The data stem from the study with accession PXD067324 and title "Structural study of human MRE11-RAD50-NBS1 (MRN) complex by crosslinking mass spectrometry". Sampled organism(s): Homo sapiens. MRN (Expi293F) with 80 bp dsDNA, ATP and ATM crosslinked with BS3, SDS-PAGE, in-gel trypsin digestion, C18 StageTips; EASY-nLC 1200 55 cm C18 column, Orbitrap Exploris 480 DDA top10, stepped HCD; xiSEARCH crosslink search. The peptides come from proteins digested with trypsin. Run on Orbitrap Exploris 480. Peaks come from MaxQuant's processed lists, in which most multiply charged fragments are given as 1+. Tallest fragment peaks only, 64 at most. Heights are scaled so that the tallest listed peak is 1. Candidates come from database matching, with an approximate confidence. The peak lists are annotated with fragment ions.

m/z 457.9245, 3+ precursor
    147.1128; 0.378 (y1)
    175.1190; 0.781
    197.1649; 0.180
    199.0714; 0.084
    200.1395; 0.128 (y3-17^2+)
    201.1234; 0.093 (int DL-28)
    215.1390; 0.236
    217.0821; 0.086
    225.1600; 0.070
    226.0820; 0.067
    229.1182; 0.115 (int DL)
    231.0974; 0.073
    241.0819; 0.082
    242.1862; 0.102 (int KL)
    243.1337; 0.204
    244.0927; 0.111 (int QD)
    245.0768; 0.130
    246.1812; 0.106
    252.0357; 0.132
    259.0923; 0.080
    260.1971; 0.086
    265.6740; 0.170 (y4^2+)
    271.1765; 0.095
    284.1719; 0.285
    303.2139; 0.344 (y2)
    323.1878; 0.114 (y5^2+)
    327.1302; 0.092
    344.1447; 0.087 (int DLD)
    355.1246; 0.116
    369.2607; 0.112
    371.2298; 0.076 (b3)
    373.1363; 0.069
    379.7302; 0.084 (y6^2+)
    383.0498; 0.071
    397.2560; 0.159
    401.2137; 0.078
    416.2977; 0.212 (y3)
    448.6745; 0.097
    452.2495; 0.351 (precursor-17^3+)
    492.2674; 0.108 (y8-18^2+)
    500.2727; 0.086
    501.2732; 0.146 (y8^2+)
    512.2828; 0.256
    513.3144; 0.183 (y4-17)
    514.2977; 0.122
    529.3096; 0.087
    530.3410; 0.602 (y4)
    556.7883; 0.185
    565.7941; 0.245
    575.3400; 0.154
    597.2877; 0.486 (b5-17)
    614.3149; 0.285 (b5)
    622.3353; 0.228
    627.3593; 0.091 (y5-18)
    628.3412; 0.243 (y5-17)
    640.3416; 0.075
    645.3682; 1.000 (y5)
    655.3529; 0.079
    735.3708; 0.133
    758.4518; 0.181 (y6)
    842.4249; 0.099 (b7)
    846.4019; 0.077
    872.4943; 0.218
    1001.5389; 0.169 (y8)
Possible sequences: {"Q[Deamidated]KLQDLDNLRK": "speculative", "Q[Deamidated]KLQDLNDLRK": "speculative"}
Two adjacent residues could be the other way round.